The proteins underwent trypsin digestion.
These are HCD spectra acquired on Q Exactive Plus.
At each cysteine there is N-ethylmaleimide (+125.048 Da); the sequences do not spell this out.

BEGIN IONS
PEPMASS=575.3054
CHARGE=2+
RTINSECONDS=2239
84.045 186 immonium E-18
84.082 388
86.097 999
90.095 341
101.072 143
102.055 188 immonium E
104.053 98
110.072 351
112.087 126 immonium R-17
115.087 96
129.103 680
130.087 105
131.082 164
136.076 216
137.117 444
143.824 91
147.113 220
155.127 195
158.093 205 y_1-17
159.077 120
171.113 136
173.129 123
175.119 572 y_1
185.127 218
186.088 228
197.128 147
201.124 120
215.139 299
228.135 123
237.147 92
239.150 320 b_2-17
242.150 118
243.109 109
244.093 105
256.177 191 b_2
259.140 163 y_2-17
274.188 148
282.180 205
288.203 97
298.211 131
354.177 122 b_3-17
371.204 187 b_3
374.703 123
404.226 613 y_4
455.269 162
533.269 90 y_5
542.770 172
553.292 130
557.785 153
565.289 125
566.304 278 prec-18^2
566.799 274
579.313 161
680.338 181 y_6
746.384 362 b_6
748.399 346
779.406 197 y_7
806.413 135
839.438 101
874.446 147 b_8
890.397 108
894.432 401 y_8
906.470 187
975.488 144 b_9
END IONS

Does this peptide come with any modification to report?
No, none.

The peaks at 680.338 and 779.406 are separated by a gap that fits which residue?
The residue matching the gap of 99.068 is valine (V), residue mass 99.068.

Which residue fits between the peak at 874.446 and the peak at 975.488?
Gap of 101.042 observed, consistent with residue mass 101.048 for threonine (T).

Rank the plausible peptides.
VRDVFEGATR - 0.99

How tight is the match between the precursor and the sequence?
The m/z should be 575.3042 in theory, so the error is +2.1 ppm.

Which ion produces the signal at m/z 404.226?
That peak, m/z 404.226, is y_4: the last 4 residues (GATR), charge 1+.

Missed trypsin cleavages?
Missed after R2; count 1.